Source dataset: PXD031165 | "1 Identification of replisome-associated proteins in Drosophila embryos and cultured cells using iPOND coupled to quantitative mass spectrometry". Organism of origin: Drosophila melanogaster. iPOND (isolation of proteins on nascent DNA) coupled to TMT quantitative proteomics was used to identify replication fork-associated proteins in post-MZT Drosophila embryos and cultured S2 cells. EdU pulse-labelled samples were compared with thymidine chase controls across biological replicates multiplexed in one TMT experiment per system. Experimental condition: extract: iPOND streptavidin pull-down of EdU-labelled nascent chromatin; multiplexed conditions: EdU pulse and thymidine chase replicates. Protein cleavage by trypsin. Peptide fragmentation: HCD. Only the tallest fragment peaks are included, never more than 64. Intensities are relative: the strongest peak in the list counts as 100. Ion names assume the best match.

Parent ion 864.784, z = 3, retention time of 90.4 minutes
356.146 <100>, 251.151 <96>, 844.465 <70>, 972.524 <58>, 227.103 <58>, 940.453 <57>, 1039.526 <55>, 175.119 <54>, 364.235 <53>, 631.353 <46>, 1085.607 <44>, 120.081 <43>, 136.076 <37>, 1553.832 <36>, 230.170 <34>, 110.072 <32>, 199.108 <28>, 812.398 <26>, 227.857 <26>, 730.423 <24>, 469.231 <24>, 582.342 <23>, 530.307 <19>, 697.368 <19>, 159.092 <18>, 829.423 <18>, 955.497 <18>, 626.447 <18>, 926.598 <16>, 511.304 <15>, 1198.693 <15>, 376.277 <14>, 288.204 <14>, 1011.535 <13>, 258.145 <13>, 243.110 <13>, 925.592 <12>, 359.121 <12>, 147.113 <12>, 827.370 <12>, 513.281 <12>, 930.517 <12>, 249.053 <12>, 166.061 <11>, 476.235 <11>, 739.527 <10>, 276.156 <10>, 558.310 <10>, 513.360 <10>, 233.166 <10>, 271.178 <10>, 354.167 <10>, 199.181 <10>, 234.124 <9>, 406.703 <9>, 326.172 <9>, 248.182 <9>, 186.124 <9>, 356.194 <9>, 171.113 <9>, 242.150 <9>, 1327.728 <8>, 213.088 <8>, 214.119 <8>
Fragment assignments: y1 = 175.119; y2 = 288.204; y4 = 530.307; y5 = 631.353; y6 = 730.423; y7 = 844.465; y8 = 972.524; y9 = 1085.607; y10 = 1198.693; y11 = 1327.728; y13 = 1553.832; b2 = 251.151; b3 = 364.235; b4 = 511.304; b5 = 582.342; b6 = 697.368; b7 = 812.398; b7²⁺ = 406.703; b8 = 940.453; b9 = 1039.526; y2-NH3 = 271.178; y4-NH3 = 513.281; y8-NH3 = 955.497; int. NV-CO = 186.124; int. PE-CO = 199.108; int. NV = 214.119; int. PE = 227.103; int. LQ = 242.150; int. QN = 243.110; int. VPE = 326.172; int. PEE = 356.146; int. LQN = 356.194; int. DDQ = 359.121; int. PEEI = 469.231; immonium H = 110.072; immonium F = 120.081
Candidate: LHLFADDQVPEEILQNVTNQIR - near certain
Modified residues: none
Intensity explained: 74%
Backbone bonds with an ion: 18 of 21
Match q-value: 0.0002
Protein: Large ribosomal subunit protein uL13m (mRpL13, Q9VJ38)
Observed mass: 2591.330 Da
Residues the ladder does not order: L1-H2, P10-E11, N19-Q20